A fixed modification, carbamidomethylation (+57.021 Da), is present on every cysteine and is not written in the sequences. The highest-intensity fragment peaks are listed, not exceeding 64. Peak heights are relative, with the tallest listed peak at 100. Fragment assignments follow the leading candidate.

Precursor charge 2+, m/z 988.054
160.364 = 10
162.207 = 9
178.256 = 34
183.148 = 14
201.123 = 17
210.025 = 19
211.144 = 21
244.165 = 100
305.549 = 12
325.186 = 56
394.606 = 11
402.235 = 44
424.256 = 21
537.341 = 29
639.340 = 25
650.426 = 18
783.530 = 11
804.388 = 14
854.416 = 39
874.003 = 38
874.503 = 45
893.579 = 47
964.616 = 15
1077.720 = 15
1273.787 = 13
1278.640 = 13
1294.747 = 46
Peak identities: 244.17 y2; 893.58 y8; 964.62 y9; 1077.72 y10; 1294.75 y12; 874.00 y16(2+); 1278.64 b12; 201.12 a2; 325.19 internal PLN; 424.26 internal PVQV; 537.34 internal PVQVI; 650.43 internal PVQVII; 874.50 y16(2+)+i
Shortlist:
1. DIPLNQGCLAPVQVIIPK, probability 90%
Protein: 5-oxoprolinase (Oplah, Q8K010)
Location: 1046-1063
Organism: Mus musculus
Neutral mass: 1974.093 Da
Order taken from the database: D1-I2, P3-Q6, G7-C8, P11-V12, Q13-I16, P17-K18

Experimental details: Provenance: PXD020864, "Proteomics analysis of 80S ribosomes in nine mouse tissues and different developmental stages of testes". The analysed material came from Mus musculus. Recorded for this sample: material: kidney; time: adult; extract: 80S ribosome (monosome) proteins. Protein cleavage by trypsin. The mass spectrometer used was Orbitrap Fusion Lumos, with HCD as the fragmentation method.